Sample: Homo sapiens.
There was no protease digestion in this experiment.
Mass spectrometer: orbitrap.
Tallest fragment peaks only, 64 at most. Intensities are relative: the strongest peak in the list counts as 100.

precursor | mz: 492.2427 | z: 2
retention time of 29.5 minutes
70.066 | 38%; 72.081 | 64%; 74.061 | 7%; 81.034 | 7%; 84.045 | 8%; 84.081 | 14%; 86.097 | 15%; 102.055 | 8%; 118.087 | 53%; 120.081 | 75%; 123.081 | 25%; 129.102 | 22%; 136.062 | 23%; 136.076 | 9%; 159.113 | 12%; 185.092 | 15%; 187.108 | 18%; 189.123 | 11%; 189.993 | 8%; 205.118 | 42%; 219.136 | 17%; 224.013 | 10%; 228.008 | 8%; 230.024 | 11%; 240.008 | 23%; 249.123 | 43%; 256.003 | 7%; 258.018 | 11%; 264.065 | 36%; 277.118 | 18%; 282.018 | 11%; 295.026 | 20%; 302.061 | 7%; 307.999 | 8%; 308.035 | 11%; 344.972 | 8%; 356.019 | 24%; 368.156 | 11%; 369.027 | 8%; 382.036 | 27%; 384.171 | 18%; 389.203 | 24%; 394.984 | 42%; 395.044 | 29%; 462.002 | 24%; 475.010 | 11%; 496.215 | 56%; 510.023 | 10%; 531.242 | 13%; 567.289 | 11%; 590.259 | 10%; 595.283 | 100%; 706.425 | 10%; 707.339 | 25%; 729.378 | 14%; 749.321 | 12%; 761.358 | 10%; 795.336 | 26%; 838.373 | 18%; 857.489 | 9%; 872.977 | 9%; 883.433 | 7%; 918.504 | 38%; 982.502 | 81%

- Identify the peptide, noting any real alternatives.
    TEHQVPSSV [99%]

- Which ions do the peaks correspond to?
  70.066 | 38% imm. P; 72.081 | 64% imm. V; 74.061 | 7% a1; 81.034 | 7% ?; 84.045 | 8% imm. E-H2O; 84.081 | 14% ?; 86.097 | 15% ?; 102.055 | 8% imm. E; 118.087 | 53% y1; 120.081 | 75% ?; 123.081 | 25% ?; 129.102 | 22% ?; 136.062 | 23% ?; 136.076 | 9% ?; 159.113 | 12% ?; 185.092 | 15% ?; 187.108 | 18% y2-H2O; 189.123 | 11% ?; 189.993 | 8% ?; 205.118 | 42% y2; 219.136 | 17% ?; 224.013 | 10% ?; 228.008 | 8% ?; 230.024 | 11% ?; 240.008 | 23% ?; 249.123 | 43% ?; 256.003 | 7% ?; 258.018 | 11% ?; 264.065 | 36% ?; 277.118 | 18% ?; 282.018 | 11% ?; 295.026 | 20% ?; 302.061 | 7% ?; 307.999 | 8% ?; 308.035 | 11% ?; 344.972 | 8% ?; 356.019 | 24% ?; 368.156 | 11% b3; 369.027 | 8% ?; 382.036 | 27% ?; 384.171 | 18% ?; 389.203 | 24% y4; 394.984 | 42% ?; 395.044 | 29% ?; 462.002 | 24% ?; 475.010 | 11% ?; 496.215 | 56% b4; 510.023 | 10% ?; 531.242 | 13% ?; 567.289 | 11% a5; 590.259 | 10% ?; 595.283 | 100% b5; 706.425 | 10% ?; 707.339 | 25% ?; 729.378 | 14% ?; 749.321 | 12% ?; 761.358 | 10% b7-H2O; 795.336 | 26% ?; 838.373 | 18% ?; 857.489 | 9% ?; 872.977 | 9% ?; 883.433 | 7% ?; 918.504 | 38% ?; 982.502 | 81% ?